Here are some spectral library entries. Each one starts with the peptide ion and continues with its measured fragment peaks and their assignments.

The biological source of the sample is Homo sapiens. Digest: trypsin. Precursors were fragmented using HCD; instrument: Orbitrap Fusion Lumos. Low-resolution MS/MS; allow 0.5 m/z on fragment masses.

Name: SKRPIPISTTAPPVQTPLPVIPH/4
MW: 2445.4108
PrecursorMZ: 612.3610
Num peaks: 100
156.2 6 y1
169.2 9
183.3 33
184.2 6
185.3 7
197.2 10
211.2 20
212.2 11
235.2 23 y2-18 or b4(2+)
253.2 100 y2
254.2 16
266.2 7
281.7 26 y5(2+)
282.4 12
294.2 20
310.3 16
311.3 8
312.2 6
325.2 6
326.2 11
340.4 17 b6(2+)
366.3 13 y3
379.2 9
382.8 16
383.4 13
387.0 17 y7(2+)
396.9 20 b7(2+)
407.4 20
417.4 23
422.3 19
423.3 7
426.5 6
437.4 6 y8(2+)
440.3 8 b8(2+)
449.8 9
473.3 6
479.3 6
482.1 8
483.1 6
490.7 6
492.4 10
493.4 5
505.3 8
520.4 25
521.4 9
523.4 17
524.4 7
532.6 17
541.3 13 b10(2+)
542.2 7
553.3 7
554.4 8
555.4 5
559.1 17
562.4 63 y5
563.4 25 y5 M+1
564.5 5
567.8 26
568.5 19
576.9 64 b11(2+)
577.6 66
582.4 15 b5
594.4 10
595.4 7
603.6 8
616.4 5
617.3 6
621.4 8
625.4 15 b12(2+)
626.1 13
638.8 11
639.6 19
648.1 8 y12(2+)
674.1 14 b13(2+)
675.5 7 y6
709.7 9
714.5 6
715.4 5
723.5 20 b14(2+)
724.1 34
772.5 30 y7
773.5 17 y7 M+1
774.5 6
787.7 19 b15(2+)
788.5 9
792.6 9 b7
793.6 7
816.6 7
829.2 13 b16-18(2+)
830.3 6
838.3 20 b16(2+)
839.2 7
873.5 14 y8
874.5 7 y8 M+1
1024.7 12
1025.7 8
1124.7 7
1152.7 41 b11
1153.7 29 b11 M+1
1154.7 10
Confidence: very strong